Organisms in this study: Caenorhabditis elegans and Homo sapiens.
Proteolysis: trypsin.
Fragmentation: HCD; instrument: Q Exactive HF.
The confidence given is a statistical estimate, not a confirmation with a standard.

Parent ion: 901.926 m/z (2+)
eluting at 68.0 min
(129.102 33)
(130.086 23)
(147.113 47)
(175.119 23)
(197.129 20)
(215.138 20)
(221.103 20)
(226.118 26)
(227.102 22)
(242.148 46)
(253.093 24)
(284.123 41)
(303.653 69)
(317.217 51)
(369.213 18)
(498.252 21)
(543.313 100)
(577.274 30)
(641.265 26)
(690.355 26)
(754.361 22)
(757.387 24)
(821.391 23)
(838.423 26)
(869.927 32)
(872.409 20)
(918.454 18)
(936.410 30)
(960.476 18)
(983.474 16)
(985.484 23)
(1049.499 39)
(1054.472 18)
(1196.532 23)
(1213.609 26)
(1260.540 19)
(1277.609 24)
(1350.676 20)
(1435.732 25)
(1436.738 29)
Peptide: AAVM[Oxidation]HDILDMM[Oxidation]PEGIK (75%) or AAVM[Oxidation]HDILDM[Oxidation]MPEGIK (20%)
The fragments leave the site open.
Ions assigned, assuming the first:
- 129.102: y1-H2O
- 130.086: y1-NH3
- 147.113: y1
- 227.102: PE internal
- 242.148: b3
- 253.093: HD internal
- 284.123: PEG internal
- 317.217: y3
- 543.313: y5
- 577.274: b6-CH4SO
- 641.265: b6
- 690.355: y6
- 754.361: b7
- 757.387: y7-CH4SO
- 821.391: y7
- 869.927: precursor-CH4SO^2
- 936.410: y8
- 1049.499: y9
- 1213.609: y11-CH4SO
- 1260.540: b11
- 1277.609: y11
- 1350.676: y12-CH4SO